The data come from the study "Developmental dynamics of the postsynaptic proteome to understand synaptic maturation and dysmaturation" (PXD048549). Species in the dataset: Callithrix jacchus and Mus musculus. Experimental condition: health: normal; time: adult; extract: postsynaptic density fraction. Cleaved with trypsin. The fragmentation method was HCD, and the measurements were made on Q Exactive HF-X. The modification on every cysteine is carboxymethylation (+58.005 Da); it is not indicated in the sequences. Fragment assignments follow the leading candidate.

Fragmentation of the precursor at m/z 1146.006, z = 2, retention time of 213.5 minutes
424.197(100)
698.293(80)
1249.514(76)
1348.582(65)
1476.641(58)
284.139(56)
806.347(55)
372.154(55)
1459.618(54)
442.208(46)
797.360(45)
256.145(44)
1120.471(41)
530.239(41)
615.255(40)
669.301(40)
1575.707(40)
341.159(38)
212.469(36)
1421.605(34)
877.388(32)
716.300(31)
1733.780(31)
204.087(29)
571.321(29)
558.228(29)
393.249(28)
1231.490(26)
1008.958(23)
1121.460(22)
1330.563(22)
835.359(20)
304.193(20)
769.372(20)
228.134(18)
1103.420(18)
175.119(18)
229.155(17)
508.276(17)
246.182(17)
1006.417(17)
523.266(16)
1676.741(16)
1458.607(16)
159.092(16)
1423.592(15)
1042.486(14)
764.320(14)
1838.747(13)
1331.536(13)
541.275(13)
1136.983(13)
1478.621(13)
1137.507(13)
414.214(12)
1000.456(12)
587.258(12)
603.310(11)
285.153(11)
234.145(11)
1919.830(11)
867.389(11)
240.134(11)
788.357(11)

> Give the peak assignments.
m/z 246.182: y2+ +VK
m/z 393.249: y3+ +F
m/z 508.276: y4+ +D
m/z 806.347: y6+ +HC
m/z 877.388: y7+ +A
m/z 1006.417: y8+ +E
m/z 1120.471: y9+ +N
m/z 1249.514: y10+ +E
m/z 1348.582: y11+ +V
m/z 1476.641: y12+ +Q
m/z 1575.707: y13+ +V
m/z 788.357: y13++
m/z 1676.741: y14+ +T
m/z 1733.780: y15+ +G
m/z 867.389: y15++
m/z 1008.958: y17++ +PW
m/z 372.154: b3+ +(pyro)-QYP
m/z 558.228: b4+ +W
m/z 615.255: b5+ +G
m/z 716.300: b6+ +T
m/z 1042.486: b9+ +VQV
m/z 229.155: y2-NH3+
m/z 1231.490: y10-H2O+
m/z 1330.563: y11-H2O+
m/z 1459.618: y12-NH3+
m/z 1000.456: y17-NH3++
m/z 698.293: b6-H2O+
m/z 797.360: b7-H2O+
m/z 530.239: a4+
m/z 587.258: a5+
m/z 228.134: VQ internal
m/z 256.145: PW-CO internal
m/z 284.139: PW internal
m/z 341.159: PWG internal
m/z 442.208: PWGT internal
m/z 541.275: PWGTV internal
m/z 159.092: imm. W

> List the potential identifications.
(pyro)-QYPWGTVQVENEAHCDFVK
Match confidence: confident

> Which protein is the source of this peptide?
Septin-6 (Septin6, Q9R1T4, Mus musculus), residues 255 to 273; the same sequence is also encoded elsewhere (other genes: 2).

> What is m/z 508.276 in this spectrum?
m/z 508.276 = y4+; the last 4 residues (DFVK), charge 1+.

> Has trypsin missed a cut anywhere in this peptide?
The peptide contains none.